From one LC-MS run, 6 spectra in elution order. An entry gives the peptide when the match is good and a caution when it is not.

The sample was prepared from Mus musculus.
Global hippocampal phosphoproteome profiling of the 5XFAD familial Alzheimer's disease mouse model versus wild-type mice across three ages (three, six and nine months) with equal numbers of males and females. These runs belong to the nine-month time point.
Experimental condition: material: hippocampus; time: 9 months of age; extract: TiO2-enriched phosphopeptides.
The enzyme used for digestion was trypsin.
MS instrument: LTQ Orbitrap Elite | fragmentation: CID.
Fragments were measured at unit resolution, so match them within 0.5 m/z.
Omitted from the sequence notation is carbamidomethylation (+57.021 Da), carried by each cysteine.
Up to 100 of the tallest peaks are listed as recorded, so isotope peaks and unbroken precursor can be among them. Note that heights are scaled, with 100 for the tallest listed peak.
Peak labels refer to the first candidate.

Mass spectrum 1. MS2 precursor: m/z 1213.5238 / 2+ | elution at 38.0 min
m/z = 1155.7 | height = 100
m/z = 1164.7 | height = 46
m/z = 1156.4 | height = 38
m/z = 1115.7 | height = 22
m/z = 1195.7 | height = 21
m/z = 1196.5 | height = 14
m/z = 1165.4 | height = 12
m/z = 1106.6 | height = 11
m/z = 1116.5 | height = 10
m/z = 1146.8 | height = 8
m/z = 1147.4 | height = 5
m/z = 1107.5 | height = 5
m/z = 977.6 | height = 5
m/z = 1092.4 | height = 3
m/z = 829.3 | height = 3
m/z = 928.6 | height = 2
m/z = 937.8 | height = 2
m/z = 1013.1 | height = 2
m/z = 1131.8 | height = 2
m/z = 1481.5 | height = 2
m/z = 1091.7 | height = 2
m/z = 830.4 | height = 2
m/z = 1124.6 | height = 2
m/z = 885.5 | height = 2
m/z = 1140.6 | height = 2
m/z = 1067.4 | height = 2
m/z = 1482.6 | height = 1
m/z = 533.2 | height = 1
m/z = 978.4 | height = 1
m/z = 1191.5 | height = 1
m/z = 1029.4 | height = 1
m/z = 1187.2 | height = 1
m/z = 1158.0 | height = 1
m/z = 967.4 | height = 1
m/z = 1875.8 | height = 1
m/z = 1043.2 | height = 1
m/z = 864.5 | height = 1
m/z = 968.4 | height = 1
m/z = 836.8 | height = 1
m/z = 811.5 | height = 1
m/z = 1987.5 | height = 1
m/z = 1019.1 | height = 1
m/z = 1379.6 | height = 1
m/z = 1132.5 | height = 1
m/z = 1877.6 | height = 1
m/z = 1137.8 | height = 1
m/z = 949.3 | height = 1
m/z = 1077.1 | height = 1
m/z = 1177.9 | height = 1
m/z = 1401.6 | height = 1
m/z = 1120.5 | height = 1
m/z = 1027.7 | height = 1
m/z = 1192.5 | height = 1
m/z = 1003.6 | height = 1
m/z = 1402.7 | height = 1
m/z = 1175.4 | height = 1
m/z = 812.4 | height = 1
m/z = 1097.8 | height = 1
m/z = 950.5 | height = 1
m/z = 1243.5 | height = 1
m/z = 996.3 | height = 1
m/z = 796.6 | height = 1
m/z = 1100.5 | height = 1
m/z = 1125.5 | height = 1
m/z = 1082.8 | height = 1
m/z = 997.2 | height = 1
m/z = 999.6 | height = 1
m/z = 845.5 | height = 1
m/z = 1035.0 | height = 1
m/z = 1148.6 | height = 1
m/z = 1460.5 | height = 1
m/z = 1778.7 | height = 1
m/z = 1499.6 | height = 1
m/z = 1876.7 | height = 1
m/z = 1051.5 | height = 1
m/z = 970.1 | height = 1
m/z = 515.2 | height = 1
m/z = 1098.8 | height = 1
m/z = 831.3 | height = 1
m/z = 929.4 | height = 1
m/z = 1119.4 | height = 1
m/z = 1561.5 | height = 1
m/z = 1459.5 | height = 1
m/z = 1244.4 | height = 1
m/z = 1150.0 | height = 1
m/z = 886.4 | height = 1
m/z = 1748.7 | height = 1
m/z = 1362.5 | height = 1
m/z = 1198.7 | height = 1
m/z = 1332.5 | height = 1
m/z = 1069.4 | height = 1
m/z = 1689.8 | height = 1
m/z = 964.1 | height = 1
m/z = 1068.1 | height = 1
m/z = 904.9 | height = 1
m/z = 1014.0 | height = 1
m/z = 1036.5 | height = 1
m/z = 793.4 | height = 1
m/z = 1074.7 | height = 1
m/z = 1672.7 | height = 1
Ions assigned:
ion	m/z
b9-H3PO4	793.4
y7	829.3
y7 isotope	830.4
y17-H3PO4 2+	928.6
y17 2+	977.6
y18 2+	1013.1
y20 2+	1092.4
a11	1116.5
prec-H3PO4 2+	1164.7
First choice: ENSAAPS[Phospho]PGRPQSAS[Phospho]PAKEEQK
Est. probability: 65%
Alternatives: ENSAAPSPGRPQS[Phospho]AS[Phospho]PAKEEQK, probability 20%; other, probability 15%

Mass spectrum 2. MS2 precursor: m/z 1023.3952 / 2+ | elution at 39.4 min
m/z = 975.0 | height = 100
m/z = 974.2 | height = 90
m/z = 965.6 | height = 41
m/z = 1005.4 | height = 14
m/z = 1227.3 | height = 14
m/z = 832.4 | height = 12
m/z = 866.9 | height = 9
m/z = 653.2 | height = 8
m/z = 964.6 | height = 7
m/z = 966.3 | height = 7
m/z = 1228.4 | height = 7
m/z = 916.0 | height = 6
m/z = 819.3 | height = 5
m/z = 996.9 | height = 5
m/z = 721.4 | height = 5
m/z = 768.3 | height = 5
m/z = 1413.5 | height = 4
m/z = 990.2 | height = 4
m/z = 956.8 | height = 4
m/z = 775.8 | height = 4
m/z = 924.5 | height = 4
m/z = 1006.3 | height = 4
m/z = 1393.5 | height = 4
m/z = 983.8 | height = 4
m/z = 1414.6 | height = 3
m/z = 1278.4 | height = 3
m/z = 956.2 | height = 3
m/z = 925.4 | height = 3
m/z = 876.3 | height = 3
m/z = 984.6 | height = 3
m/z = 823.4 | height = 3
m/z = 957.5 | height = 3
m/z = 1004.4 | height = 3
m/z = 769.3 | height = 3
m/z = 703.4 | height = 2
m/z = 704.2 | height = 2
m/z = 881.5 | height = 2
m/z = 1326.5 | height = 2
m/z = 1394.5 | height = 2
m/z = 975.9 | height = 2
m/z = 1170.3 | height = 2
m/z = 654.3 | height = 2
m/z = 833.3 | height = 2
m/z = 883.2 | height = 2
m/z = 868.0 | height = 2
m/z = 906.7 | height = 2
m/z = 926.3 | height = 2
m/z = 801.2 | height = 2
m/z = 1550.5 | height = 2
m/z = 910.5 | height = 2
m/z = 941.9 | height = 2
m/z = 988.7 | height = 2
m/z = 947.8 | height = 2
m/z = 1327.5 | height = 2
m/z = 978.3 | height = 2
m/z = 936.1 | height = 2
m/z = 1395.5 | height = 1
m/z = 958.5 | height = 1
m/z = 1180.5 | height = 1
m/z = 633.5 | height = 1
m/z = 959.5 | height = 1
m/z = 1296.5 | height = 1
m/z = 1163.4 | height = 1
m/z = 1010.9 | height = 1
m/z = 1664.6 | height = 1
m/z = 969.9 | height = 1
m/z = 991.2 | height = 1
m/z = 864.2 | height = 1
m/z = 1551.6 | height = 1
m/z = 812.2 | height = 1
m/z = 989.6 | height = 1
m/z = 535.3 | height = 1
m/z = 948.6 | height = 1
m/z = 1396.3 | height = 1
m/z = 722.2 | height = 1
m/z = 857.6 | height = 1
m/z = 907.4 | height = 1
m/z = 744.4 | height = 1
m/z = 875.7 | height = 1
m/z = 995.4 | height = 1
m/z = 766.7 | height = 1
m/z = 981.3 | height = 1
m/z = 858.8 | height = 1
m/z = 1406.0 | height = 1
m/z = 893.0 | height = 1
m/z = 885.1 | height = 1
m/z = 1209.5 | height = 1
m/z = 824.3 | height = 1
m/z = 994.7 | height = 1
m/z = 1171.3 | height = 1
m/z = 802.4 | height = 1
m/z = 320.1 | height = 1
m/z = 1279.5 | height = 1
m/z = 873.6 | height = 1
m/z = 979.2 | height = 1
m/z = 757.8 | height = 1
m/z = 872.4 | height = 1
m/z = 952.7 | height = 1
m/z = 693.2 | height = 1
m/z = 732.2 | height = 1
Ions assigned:
ion	m/z
b5-H3PO4	535.3
y6	653.2
y6 isotope	654.3
b7-H3PO4	721.4
b7-H3PO4 isotope	722.2
y7	768.3
y7 isotope	769.3
b7	819.3
y16 2+	832.4
y17-H3PO4 2+	866.9
b8	876.3
y8	883.2
y17 2+	916.0
prec-H3PO4 2+	974.2
y11	1170.3
y11 isotope	1171.3
b12-H3PO4	1180.5
y12	1227.3
y12 isotope	1228.4
b12	1278.4
b12 isotope	1279.5
y13	1326.5
y13 isotope	1327.5
b13	1393.5
b13 isotope	1394.5
y14	1413.5
y14 isotope	1414.6
First choice: SQS[Phospho]LHSVGGTEDDSSCGSR
Est. probability: 80%
Alternatives: S[Phospho]QSLHSVGGTEDDSSCGSR, probability 20%

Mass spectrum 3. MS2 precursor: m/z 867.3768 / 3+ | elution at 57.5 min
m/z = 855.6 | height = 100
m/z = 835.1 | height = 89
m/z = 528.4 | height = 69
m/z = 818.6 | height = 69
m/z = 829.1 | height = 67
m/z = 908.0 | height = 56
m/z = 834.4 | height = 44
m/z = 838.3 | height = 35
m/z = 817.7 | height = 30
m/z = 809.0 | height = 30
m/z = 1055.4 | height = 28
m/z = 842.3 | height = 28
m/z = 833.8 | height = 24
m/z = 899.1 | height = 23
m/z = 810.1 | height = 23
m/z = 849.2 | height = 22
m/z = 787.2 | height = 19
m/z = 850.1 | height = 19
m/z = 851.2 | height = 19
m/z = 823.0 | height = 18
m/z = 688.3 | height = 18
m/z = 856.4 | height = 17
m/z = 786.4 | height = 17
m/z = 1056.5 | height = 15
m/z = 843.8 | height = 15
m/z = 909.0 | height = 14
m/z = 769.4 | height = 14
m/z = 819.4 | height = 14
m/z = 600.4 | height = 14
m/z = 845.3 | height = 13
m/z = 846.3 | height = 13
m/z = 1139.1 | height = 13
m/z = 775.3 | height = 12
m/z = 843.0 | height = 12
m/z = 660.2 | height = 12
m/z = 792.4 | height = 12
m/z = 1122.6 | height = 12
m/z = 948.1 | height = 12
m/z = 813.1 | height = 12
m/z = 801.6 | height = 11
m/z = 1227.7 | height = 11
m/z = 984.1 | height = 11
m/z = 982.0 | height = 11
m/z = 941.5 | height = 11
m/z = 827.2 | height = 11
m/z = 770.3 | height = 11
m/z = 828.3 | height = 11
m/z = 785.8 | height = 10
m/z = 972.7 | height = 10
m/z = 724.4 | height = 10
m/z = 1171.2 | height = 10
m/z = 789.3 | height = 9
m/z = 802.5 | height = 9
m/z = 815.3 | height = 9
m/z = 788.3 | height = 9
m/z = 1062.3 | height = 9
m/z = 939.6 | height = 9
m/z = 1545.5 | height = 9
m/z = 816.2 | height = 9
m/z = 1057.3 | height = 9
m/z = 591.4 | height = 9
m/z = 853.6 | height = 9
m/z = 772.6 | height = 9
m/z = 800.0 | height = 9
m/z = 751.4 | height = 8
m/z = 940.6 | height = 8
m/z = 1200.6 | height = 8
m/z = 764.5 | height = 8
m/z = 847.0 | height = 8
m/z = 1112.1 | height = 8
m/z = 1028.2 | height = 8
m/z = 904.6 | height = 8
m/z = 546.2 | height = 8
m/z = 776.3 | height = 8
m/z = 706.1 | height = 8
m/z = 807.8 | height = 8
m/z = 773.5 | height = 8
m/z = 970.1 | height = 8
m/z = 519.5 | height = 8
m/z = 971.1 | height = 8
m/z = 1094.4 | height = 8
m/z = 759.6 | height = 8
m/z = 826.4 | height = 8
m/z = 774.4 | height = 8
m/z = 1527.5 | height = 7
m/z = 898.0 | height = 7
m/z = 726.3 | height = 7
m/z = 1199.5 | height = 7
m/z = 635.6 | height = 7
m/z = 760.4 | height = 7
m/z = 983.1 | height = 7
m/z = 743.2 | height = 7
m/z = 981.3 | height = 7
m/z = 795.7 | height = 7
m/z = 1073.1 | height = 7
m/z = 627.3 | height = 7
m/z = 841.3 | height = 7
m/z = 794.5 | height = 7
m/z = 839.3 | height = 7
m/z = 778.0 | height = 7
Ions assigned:
ion	m/z
y10 2+	528.4
y5	546.2
y12 2+	600.4
y6	660.2
b6-H3PO4	688.3
b15-H3PO4 2+	724.4
y16 2+	772.6
b7-H3PO4	775.3
b7-H3PO4 isotope	776.3
b6	786.4
b17-H3PO4 2+	801.6
b16-H2O 2+	813.1
prec-H3PO4 3+	835.1
b18-H2O 2+	898.0
y19 2+	908.0
y9-NH3	941.5
b20 2+	1028.2
y10	1055.4
y12	1199.5
b15	1545.5
First choice: LQS[Phospho]TEFSPSGSEAGSPGLQNGEGQR
Est. probability: 40%
Alternatives: LQSTEFS[Phospho]PSGSEAGSPGLQNGEGQR, probability 20%; LQST[Phospho]EFSPSGSEAGSPGLQNGEGQR, probability 20%; LQSTEFSPS[Phospho]GSEAGSPGLQNGEGQR, probability 5%; other, probability 15%

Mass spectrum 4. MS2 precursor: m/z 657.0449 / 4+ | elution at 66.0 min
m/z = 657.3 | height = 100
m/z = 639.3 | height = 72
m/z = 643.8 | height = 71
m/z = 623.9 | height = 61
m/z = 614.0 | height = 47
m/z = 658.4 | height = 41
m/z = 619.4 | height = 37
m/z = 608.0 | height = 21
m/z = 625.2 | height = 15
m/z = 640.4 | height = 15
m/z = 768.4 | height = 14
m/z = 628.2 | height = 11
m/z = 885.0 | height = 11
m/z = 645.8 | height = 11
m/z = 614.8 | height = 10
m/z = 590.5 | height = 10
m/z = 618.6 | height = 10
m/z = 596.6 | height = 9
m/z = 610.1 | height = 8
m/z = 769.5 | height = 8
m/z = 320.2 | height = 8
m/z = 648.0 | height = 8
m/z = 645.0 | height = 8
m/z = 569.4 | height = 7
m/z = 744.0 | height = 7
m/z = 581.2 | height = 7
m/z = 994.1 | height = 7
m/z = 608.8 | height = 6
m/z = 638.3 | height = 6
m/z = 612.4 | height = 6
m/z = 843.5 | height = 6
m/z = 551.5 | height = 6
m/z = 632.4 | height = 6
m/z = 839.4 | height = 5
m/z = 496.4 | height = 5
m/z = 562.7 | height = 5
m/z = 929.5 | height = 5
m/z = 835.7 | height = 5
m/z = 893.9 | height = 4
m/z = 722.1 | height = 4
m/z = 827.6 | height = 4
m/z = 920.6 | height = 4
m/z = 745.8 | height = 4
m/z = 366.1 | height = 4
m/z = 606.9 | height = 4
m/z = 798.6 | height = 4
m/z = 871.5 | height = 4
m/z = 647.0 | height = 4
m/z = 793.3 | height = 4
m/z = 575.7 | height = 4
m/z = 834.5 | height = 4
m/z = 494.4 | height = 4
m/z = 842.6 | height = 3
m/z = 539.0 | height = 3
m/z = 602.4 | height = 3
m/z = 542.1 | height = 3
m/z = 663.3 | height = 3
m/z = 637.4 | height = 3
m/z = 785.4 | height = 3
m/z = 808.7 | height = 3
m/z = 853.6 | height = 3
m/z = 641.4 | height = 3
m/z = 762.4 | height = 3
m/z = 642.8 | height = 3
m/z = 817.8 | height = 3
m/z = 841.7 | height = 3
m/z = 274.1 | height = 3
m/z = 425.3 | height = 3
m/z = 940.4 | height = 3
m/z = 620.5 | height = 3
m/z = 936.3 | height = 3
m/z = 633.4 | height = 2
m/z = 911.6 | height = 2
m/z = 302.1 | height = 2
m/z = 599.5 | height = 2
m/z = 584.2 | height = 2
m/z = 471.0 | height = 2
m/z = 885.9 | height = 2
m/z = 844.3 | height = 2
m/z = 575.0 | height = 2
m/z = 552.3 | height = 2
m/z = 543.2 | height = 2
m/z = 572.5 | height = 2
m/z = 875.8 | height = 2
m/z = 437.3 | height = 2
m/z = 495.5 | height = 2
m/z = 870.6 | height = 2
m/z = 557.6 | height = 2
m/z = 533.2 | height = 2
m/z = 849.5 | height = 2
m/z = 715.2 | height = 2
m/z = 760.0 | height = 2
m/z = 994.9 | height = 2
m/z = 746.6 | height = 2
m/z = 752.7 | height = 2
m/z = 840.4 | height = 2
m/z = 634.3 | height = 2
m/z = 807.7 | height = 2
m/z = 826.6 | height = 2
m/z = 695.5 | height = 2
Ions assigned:
ion	m/z
b3	302.1
y5 2+	320.2
b6	581.2
b12 2+	610.1
y5	639.3
y5 isotope	640.4
y14-H2O 2+	744.0
y6	768.4
y6 isotope	769.5
b17 2+	843.5
b18-H2O 2+	885.0
y8	940.4
b20 2+	994.1
First choice: ETAAAHQASSS[Phospho]PPIDAATAEPYGFR
Est. probability: 60%
Alternatives: ETAAAHQAS[Phospho]SSPPIDAATAEPYGFR, probability 20%; ETAAAHQASS[Phospho]SPPIDAATAEPYGFR, probability 15%

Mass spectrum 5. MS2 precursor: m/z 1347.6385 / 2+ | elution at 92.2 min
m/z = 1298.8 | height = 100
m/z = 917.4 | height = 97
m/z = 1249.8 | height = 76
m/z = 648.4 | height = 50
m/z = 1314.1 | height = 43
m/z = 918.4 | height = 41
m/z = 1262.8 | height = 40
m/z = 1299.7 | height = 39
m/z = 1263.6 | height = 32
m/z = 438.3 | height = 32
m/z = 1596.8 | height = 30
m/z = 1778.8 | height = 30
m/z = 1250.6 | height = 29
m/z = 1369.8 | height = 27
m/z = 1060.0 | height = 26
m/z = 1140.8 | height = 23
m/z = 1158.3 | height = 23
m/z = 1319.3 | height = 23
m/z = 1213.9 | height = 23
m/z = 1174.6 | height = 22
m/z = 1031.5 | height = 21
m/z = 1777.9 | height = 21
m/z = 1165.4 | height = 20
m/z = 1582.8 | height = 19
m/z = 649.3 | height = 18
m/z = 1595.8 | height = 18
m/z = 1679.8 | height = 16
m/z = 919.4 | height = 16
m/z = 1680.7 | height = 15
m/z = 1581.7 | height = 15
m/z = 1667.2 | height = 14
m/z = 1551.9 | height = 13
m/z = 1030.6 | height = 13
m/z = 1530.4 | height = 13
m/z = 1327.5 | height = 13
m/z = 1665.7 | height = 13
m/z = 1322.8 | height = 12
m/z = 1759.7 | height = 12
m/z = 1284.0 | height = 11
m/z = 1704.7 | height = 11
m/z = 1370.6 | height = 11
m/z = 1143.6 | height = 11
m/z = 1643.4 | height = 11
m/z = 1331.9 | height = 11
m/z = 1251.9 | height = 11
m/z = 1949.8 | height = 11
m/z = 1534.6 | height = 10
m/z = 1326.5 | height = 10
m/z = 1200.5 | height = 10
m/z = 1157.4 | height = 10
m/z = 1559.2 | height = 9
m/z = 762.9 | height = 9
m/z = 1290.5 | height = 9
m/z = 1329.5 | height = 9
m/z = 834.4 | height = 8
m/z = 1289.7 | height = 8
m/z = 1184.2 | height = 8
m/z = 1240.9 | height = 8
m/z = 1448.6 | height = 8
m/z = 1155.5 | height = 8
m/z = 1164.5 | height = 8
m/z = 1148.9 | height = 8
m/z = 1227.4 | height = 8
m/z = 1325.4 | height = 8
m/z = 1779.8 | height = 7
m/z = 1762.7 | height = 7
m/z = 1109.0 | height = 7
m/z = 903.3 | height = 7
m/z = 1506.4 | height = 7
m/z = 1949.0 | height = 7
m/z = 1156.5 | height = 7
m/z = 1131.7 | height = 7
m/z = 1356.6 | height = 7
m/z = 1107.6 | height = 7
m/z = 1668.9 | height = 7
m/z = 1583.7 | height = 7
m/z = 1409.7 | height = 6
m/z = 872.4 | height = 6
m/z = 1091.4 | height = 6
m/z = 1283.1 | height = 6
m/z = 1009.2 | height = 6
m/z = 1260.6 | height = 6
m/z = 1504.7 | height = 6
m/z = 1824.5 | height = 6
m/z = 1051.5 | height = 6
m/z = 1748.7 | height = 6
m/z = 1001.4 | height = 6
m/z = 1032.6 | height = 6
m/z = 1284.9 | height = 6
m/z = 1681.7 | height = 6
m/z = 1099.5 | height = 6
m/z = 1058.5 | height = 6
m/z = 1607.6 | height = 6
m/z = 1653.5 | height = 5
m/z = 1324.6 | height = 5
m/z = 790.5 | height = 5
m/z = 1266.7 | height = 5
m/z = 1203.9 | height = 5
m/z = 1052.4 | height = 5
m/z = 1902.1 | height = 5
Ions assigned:
ion	m/z
y4	438.3
y6	648.4
y6 isotope	649.3
b9-H3PO4	834.4
y9	917.4
y9 isotope	918.4
b10-H3PO4	1001.4
y10	1030.6
y19 2+	1058.5
y20-H3PO4 2+	1060.0
b10	1099.5
y11	1143.6
y22 2+ or y23-H3PO4 2+	1213.9
b12-H3PO4	1227.4
y23 2+	1262.8
prec-H3PO4 2+	1298.8
y24 2+	1319.3
b13-H3PO4	1324.6
b12	1325.4
y13	1369.8
y13 isotope	1370.6
y15	1595.8
b16-H3PO4	1679.8
b16-H3PO4 isotope	1680.7
b16-H2O	1759.7
b16	1777.9
b19-H3PO4	1949.0
First choice: GIPLPTGDT[Phospho]S[Phospho]PEPELLPGDPLPPPK
Est. probability: 75%
Alternatives: GIPLPT[Phospho]GDTS[Phospho]PEPELLPGDPLPPPK, probability 20%

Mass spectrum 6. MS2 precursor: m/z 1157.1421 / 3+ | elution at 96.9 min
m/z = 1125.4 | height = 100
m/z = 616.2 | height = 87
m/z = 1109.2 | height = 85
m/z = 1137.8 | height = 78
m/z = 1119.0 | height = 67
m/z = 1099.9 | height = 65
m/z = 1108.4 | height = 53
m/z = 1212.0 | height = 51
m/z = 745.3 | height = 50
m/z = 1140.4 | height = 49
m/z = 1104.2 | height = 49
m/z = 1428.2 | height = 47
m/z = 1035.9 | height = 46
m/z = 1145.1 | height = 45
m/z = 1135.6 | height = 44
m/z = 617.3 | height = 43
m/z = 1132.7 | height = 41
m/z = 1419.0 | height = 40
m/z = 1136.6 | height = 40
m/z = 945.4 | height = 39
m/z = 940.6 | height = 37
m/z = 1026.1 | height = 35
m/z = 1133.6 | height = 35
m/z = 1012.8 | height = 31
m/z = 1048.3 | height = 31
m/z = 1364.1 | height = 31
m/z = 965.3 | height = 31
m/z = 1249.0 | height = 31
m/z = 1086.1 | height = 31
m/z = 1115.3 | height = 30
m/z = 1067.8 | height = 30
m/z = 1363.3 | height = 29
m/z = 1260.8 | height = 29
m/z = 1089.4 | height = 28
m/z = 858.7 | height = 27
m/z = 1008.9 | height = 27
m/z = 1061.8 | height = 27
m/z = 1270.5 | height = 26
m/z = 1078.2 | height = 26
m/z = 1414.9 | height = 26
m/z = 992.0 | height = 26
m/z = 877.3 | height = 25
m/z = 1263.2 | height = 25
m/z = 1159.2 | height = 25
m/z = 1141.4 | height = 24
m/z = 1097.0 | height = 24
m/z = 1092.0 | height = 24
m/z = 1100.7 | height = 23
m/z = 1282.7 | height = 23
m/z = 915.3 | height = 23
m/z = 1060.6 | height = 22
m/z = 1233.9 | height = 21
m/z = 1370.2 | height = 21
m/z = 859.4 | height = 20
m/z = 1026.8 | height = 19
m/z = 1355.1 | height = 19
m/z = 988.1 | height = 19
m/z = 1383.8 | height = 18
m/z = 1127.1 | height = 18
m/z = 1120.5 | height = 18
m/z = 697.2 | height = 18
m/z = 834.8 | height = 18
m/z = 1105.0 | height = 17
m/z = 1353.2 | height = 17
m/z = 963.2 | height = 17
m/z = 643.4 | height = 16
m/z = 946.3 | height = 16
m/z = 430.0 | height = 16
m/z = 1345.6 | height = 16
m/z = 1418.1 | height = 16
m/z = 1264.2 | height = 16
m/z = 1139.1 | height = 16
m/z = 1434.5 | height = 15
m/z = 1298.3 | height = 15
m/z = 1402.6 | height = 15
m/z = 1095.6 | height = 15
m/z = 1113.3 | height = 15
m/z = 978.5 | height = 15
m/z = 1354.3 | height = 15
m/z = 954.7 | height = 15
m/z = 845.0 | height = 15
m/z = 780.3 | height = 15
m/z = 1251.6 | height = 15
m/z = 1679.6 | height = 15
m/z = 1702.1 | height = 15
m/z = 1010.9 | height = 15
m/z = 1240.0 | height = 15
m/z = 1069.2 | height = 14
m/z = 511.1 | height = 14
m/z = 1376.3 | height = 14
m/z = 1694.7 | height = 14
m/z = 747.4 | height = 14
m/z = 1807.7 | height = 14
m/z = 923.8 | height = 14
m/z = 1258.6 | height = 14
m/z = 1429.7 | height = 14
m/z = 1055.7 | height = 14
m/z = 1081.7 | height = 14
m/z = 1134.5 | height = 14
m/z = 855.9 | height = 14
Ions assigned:
ion	m/z
b4	430.0
y5	616.2
y5 isotope	617.3
b6	643.4
y6	745.3
b8	859.4
y8	945.4
y18 2+	1078.2
b19-H2O 2+	1089.4
b10	1113.3
y19 2+	1135.6
b24 2+	1363.3
b15	1694.7
b16	1807.7
First choice: DTVNNVDTSS[Phospho]SDFTMLQEMEEASLEPENEK
Est. probability: 35%
Alternatives: DTVNNVDTS[Phospho]SSDFTMLQEMEEASLEPENEK, probability 30%; DTVNNVDTSSS[Phospho]DFTMLQEMEEASLEPENEK, probability 10%; DTVNNVDT[Phospho]SSSDFTMLQEMEEASLEPENEK, probability 5%; other, probability 20%